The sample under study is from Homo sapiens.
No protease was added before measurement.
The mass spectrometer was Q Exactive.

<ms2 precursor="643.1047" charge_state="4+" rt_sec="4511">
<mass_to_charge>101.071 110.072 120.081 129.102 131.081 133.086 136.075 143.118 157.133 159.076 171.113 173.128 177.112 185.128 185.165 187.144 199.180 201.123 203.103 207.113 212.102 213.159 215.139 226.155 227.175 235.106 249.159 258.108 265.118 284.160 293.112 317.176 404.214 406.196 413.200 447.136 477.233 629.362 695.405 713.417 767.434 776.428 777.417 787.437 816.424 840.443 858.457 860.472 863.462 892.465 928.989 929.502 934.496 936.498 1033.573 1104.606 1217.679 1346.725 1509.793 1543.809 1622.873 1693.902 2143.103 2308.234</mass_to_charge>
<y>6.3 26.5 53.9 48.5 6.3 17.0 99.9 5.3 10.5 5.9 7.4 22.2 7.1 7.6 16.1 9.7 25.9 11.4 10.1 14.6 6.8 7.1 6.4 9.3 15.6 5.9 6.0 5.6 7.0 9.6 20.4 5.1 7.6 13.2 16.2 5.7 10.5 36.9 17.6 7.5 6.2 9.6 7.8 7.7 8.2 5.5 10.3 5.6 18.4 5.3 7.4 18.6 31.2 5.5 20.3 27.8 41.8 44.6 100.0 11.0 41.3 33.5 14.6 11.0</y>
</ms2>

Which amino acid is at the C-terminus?
Glutamate, symbol E.

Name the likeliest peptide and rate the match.
ILTVGGTAYAIYELAVASFPKKQE 0.99

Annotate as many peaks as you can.
101.071: Q immonium, 120.081: F immonium, 131.081: internal-GT-CO, 136.075: Y immonium, 143.118: internal-AV-CO, 157.133: internal-AI-CO, 159.076: internal-GT, 171.113: internal-AV, 173.128: internal-TV-CO, 185.128: internal-AI, 187.144: internal-LT-CO, 199.180: a2, 201.123: internal-TV, 207.113: internal-AY-CO, 215.139: internal-LT, 226.155: internal-PK, 227.175: b2, 235.106: internal-AY, 258.108: y2-H2O, 265.118: internal-YE-CO, 293.112: internal-YE, 404.214: y3, 406.196: internal-IYE, 477.233: internal-AIYE, 629.362: y5, 695.405: b8-H2O, 713.417: b8, 776.428: y6, 863.462: y7, 928.989: y16++, 929.502: b10-H2O, 934.496: y8, 1033.573: y9, 1104.606: y10, 1217.679: y11, 1346.725: y12, 1509.793: y13, 1622.873: y14, 1693.902: y15, 2143.103: y20

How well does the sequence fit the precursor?
Calculation gives m/z 643.1033, hence an error of +2.2 ppm.

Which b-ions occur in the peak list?
b2 and b8.

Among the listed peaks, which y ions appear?
y3, y5, y6, y7, y8, y9, y10, y11, y12, y13, y14, y15, y16 and y20.